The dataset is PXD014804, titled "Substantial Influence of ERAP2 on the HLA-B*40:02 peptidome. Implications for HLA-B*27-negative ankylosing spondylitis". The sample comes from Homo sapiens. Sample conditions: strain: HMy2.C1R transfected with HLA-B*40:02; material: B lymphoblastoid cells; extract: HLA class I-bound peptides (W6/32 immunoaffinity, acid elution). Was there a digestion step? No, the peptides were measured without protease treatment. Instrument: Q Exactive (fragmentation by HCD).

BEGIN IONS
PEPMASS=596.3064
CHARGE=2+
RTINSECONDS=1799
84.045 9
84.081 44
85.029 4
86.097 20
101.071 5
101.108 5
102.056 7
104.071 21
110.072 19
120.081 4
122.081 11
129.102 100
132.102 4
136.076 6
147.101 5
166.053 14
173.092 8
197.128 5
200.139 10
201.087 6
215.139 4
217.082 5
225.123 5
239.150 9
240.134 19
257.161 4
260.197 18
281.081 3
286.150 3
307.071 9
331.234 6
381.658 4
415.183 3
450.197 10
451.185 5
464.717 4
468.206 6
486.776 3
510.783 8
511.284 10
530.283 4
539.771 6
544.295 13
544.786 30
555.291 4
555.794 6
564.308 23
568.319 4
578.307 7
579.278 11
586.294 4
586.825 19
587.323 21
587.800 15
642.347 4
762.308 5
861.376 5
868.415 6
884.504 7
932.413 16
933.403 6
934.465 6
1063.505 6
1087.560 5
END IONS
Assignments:
84.045	Imm-E-H2O
84.081	Imm-K-NH3
86.097	Imm-L/I
101.108	a1
102.056	Imm-E
132.102	y1
240.134	b2-H2O
260.197	y2
331.234	y3
381.658	b6²⁺
564.308	p-CH4SO²⁺
762.308	b6
861.376	b7
868.415	b8-CH4SO
932.413	b8
934.465	y8
1063.505	y9
Sequence: KENENM[+15.9949]VAKL (prob. 99%)
Formula: C49H86N14O18S
Precursor mass error: +1.4 ppm
Explained intensity: 30%
Bond coverage: 6 of 9
Source protein: TATA element modulatory factor (TMF1, P82094)
Protein positions: 584-593
Protein's organism: Homo sapiens
Measured neutral mass: 1190.598 Da
Residues the ladder does not order: N3-M6